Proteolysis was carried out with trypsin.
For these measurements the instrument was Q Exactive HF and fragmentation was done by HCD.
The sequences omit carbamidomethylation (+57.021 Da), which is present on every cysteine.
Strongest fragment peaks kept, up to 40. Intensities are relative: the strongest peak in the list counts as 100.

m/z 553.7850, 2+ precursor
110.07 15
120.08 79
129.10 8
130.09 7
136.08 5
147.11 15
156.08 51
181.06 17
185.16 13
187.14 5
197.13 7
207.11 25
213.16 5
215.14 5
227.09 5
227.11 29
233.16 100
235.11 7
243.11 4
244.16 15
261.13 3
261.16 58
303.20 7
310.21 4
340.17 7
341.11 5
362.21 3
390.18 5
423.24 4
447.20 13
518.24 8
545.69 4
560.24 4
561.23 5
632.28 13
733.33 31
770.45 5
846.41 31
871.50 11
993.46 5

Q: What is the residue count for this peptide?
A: Number of residues: 10.

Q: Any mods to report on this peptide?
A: None.

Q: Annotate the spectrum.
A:
mz,ion
156.08,y1 +H
227.11,y2 +A
390.18,y3 +Y
447.20,y4 +G
518.24,y5 +A
632.28,y6 +N
733.33,y7 +T
846.41,y8 +I
261.16,b2 +IF
233.16,a2
187.14,int(IT-CO)
197.13,int(IT-H2O)
207.11,int(YA-CO)
215.14,int(IT)
235.11,int(YA)
243.11,int(NAG)
362.21,int(FIT)
110.07,immonium H
120.08,immonium F
136.08,immonium Y

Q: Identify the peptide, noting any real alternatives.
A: {"IFITNAGYAH": 0.99}

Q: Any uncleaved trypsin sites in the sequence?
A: No.

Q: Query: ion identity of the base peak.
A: Peak at m/z 233.16, assigned a2: the first 2 residues (IF), charge 1+, minus CO.

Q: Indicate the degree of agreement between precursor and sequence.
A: The m/z should be 553.7851 in theory, so the error is -0.2 ppm.